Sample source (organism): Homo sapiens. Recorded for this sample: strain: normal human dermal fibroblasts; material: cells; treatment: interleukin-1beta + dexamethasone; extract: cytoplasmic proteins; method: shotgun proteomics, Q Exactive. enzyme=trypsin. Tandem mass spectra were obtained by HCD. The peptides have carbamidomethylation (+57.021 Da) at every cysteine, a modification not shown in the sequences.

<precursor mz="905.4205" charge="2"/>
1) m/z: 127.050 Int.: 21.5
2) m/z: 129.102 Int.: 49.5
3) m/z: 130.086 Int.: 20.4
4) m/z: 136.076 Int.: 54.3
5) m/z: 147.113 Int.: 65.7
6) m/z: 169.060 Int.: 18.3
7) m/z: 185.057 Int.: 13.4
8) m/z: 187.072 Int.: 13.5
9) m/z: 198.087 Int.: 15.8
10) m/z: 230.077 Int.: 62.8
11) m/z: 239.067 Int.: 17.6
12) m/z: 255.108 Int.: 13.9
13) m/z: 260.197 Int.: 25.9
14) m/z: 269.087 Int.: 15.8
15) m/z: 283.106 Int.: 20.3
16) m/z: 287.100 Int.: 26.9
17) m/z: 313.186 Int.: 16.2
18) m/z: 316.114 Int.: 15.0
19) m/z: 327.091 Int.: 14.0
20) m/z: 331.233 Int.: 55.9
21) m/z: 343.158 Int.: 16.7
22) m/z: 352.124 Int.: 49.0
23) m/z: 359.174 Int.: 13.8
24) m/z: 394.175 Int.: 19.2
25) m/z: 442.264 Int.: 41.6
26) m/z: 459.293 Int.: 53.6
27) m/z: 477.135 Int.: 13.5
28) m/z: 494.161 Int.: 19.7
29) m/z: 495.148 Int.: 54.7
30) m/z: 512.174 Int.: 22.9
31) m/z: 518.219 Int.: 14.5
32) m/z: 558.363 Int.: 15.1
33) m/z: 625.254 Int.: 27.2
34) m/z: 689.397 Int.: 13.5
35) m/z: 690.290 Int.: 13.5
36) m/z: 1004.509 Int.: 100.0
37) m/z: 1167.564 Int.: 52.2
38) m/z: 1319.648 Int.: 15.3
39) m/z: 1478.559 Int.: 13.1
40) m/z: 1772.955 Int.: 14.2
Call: EGGGN[Deamidated]NLYGEEMVQALK
Confidence: low, 55%
Not ruled out: EGGGNN[Deamidated]LYGEEMVQALK (low, 45%)
The site of the modification is ambiguous.
Source protein: Glutathione synthetase (GSS, P48637)
Ion assignments, assuming the first:
y1 147.113
y2 260.197
y3 331.233
y4 459.293
y5 558.363
y6 689.397
y9 1004.509
y10 1167.564
b2 187.072
y1-18 129.102
y1-17 130.086
y4-17 442.264
b2-18 169.060
b4-18 283.106
b6-18 512.174
b7-18 625.254
int N[Deamidated]N 230.077
int GN[Deamidated]N 287.100
int QAL 313.186
int GEE 316.114
int N[Deamidated]NL 343.158
int MVQ 359.174
immonium Y 136.076